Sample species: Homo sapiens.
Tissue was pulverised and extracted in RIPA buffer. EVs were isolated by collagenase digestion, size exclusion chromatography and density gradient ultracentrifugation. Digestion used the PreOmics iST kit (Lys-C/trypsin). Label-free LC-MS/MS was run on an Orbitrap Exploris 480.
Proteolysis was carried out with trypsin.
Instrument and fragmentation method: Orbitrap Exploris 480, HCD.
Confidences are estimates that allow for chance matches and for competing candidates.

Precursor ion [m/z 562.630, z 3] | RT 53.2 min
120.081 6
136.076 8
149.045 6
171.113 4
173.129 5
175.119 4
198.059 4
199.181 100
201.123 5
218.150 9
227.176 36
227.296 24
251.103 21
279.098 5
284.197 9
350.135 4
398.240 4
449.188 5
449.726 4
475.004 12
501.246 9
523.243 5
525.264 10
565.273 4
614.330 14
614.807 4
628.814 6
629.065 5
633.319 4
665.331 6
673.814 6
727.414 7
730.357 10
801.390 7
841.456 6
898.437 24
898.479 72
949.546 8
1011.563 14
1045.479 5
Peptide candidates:
1. LILGLMM[+15.9949]PPAHYDAK | good, 90%
Mods: oxidation on M7 | Formula: C77H124N18O20S2 | Calculated mass: 1684.8681 Da | Backbone bonds with an ion: 6 of 14 | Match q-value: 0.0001 | Protein: Annexin A6 (ANXA6, P08133) | Location: 428-442 | Organism: Homo sapiens | Neutral mass: 1684.868 Da
Peaks accounted for:
y(2)	218.150
y(7)	801.390
y(8)	898.437
y(8)^2+	449.726
y(9)	1045.479
y(9)^2+	523.243
y(12)^2+	673.814
y(13)^2+	730.357
b(2)	227.176
y(2)-NH3	201.123
a(2)	199.181
internal-LG	171.113
internal-YD-CO	251.103
internal-YD	279.098
internal-ILG	284.197
internal-YDA	350.135
internal-GLMM[+15.9949]	449.188
immonium Y	136.076